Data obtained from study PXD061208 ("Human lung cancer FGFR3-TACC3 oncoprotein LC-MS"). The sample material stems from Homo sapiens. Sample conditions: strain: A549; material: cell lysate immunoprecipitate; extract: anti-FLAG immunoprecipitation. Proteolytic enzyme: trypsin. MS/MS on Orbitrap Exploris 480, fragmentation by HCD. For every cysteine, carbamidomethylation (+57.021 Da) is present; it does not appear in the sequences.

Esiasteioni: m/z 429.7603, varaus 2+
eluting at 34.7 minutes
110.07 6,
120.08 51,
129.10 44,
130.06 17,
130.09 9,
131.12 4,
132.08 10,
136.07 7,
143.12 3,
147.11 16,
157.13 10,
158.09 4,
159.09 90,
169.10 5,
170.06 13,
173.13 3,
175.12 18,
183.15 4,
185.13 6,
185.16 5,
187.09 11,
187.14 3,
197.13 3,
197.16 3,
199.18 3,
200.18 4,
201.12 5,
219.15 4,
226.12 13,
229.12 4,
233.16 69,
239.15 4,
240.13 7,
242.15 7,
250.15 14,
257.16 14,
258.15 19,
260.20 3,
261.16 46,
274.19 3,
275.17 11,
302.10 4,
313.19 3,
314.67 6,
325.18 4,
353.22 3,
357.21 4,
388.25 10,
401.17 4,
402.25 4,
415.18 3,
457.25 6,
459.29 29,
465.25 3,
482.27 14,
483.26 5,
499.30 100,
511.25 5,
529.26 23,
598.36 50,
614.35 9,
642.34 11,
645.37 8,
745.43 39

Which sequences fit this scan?
IFVPQVR
Posterior probability: 99%
Alternative assignments: none

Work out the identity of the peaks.
immonium F at 120.08, y1-NH3+ at 158.09, y1+ at 175.12, internal-VP at 197.13, internal-PQ at 226.12, a2+ at 233.16, y4++ at 250.15, y2-NH3+ at 257.16, b2+ at 261.16, y2+ at 274.19, internal-VPQ at 325.18, y3+ at 402.25, y4-NH3+ at 482.27, y4+ at 499.30, y5+ at 598.36, y6+ at 745.43
Likely interfering peptide: KVEGDIWALQK/3 at m/z 429.57, with y1+ at 147.11, y2+ at 275.17, y3+ at 388.25, y4+ at 459.29, b5+ at 529.26, b6+ at 642.34, y5+ at 645.37